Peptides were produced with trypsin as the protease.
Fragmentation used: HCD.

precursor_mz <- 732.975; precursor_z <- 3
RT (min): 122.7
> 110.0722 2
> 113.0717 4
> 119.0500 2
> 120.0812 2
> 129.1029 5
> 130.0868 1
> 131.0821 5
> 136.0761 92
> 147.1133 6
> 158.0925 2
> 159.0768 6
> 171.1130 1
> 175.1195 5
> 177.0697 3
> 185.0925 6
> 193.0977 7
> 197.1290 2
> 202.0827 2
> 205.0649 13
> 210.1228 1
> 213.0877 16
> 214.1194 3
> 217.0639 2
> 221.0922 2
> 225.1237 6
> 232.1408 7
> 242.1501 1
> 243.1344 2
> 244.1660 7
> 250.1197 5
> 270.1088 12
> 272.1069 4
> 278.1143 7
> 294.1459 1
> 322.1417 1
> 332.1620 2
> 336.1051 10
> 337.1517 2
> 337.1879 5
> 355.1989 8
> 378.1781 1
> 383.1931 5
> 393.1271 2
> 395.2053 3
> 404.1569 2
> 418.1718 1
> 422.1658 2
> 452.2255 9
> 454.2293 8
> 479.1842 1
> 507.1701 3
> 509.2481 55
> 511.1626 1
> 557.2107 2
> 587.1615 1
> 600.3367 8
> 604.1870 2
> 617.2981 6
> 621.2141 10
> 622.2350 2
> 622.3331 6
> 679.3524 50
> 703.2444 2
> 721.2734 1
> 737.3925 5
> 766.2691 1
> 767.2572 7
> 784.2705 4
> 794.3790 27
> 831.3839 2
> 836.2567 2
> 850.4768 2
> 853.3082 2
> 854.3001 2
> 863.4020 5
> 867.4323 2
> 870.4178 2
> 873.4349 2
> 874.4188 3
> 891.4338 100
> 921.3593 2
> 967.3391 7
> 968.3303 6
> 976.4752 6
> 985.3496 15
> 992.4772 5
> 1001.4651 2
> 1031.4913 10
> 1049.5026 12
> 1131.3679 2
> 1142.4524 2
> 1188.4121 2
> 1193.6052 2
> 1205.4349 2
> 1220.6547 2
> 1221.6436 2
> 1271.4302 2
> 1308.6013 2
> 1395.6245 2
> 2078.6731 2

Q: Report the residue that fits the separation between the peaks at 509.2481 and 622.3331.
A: Between the peaks lies a gap of 113.0850, matching leucine or isoleucine (L/I), for which the residue mass is 113.0841.

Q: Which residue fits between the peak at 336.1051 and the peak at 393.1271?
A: The observed gap, 57.0220, agrees with the residue mass of glycine (G), 57.0215.

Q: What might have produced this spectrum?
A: M[Oxidation]GMGNNYSGGYGTPDGLGGYGR - highly likely, 95%

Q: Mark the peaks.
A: 131.08 int GT-CO | 136.08 imm(Y) | 158.09 y1-NH3 | 159.08 int GT | 171.11 int GL | 175.12 y1 | 177.07 a2 | 185.09 int PD-CO | 193.10 int GY-CO | 202.08 int SGG | 205.06 b2 | 213.09 int PD | 221.09 int GY | 232.14 y2 | 250.12 int NY-CO | 270.11 int PDG | 272.11 b3-CH4SO | 278.11 int NY | 322.14 int YGT | 336.11 b3 | 378.18 y3-NH3 | 383.19 int PDGL | 393.13 b4 | 395.21 y3 | 422.17 int NYSG | 452.23 y4 | 507.17 b5 | 509.25 y5 | 557.21 b6-CH4SO | 604.19 b6-NH3 | 621.21 b6 | 622.33 y6 | 679.35 y7 | 766.27 b7-H2O | 767.26 b7-NH3 | 784.27 b7 | 794.38 y8 | 891.43 y9 | 921.36 b10-CH4SO | 967.34 b10-H2O | 968.33 b10-NH3 | 985.35 b10 | 992.48 y10 | 1031.49 y11-H2O | 1049.50 y11 | 1188.41 b12-NH3 | 1205.43 b12 | 1308.60 y14-H2O | 1395.62 y15-H2O